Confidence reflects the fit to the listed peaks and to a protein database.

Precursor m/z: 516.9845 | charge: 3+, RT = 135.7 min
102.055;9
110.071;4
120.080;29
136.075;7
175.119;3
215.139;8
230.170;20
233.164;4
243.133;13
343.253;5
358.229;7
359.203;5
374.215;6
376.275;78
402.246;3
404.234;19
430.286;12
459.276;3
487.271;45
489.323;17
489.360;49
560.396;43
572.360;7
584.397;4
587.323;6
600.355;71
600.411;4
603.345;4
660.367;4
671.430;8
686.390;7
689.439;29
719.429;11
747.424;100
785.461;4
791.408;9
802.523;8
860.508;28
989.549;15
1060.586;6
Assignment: (+229.16)-QELFLEALK(+229.16)
Confidence: secure
Modified residues: a TMT 6/10/11-plex tag on the N-terminus and a TMT 6/10/11-plex tag on K9 | Elemental formula: C67[13C]8H123N13[15N]2O19 | Calculated monoisotopic mass: 1547.9329 Da | Backbone bonds with an ion: 8 of 8 | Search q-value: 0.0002 | Neutral mass: 1547.932 Da
Peak assignments:
y1: 376.28
y2: 489.36
y3: 560.40
y4: 689.44
y5: 802.52
b1: 358.23
b2: 487.27
b3: 600.36
b4: 747.42
b5: 860.51
b6: 989.55
b7: 1060.59
y4-H2O: 671.43
a2: 459.28
a3: 572.36
a4: 719.43
int. EL-CO: 215.14
int. EL: 243.13
imm(E): 102.06
imm(F): 120.08
cleaved tag: 230.17

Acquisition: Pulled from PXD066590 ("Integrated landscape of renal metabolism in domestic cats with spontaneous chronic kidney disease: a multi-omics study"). This sample is of Felis catus origin. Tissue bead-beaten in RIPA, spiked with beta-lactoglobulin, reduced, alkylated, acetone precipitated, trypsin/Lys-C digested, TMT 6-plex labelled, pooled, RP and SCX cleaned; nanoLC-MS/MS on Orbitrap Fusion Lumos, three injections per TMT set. Sample conditions: material: kidney medulla. Digestion enzyme: trypsin. The measurements were made on Orbitrap Fusion Lumos.